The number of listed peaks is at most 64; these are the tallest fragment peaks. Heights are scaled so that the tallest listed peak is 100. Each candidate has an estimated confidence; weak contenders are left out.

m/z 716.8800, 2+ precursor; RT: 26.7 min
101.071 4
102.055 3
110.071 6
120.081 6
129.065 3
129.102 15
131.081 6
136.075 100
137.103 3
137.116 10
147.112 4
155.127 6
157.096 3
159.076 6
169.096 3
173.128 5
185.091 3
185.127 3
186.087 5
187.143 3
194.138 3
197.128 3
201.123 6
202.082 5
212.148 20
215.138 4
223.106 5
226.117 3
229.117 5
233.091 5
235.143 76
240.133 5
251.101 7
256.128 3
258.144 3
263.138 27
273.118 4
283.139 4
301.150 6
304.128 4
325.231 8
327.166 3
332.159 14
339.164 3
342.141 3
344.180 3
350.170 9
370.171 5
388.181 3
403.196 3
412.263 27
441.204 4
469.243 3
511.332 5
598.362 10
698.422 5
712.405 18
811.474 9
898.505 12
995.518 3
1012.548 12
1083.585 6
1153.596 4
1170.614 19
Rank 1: VYSANSVNSVSLGK(+8)
Probability correct: 99%
Not ruled out: none
PTMs: a heavy SILAC label on K14; Formula: C55[13C]6H101N15[15N]2O22; Protein: Cytosolic carboxypeptidase 1 (AGTPBP1, Q9UPW5); Protein positions: 185-198; Taxon: Homo sapiens; Neutral mass: 1431.745 Da; Residues whose order the peaks leave open: V1-Y2
Interpreted peaks: y1 = 155.127 | y2 = 212.148 | y3 = 325.231 | y4 = 412.263 | y5 = 511.332 | y6 = 598.362 | y7 = 712.405 | y8 = 811.474 | y9 = 898.505 | y10 = 1012.548 | y11 = 1083.585 | y12 = 1170.614 | b2 = 263.138 | b3 = 350.170 | y1-H2O = 137.116 | y2-H2O = 194.138 | y10-NH3 = 995.518 | y12-NH3 = 1153.596 | b3-H2O = 332.159 | b4-H2O = 403.196 | a2 = 235.143 | int. SA-CO = 131.081 | int. SA = 159.076 | int. SL-CO = 173.128 | int. AN = 186.087 | int. SL = 201.123 | int. NS = 202.082 | int. YS-CO = 223.106 | int. YS-H2O = 233.091 | int. SLG-H2O = 240.133 | int. YS = 251.101 | int. SLG = 258.144 | int. SAN = 273.118 | int. NSV-H2O = 283.139 | int. NSV = 301.150 | int. SVNS = 388.181 | immonium Y = 136.075

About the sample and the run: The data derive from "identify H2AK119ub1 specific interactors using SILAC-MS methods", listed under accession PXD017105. Species sampled: Homo sapiens. The sample: strain: HEK293T; material: nuclear extract pull-down; extract: mononucleosome pull-down, in-gel digest; bait: H2AK119ub1 mononucleosome and unmodified H2A mononucleosome mixed. Cleaved with trypsin. MS2 spectra: HCD, acquired on Q Exactive.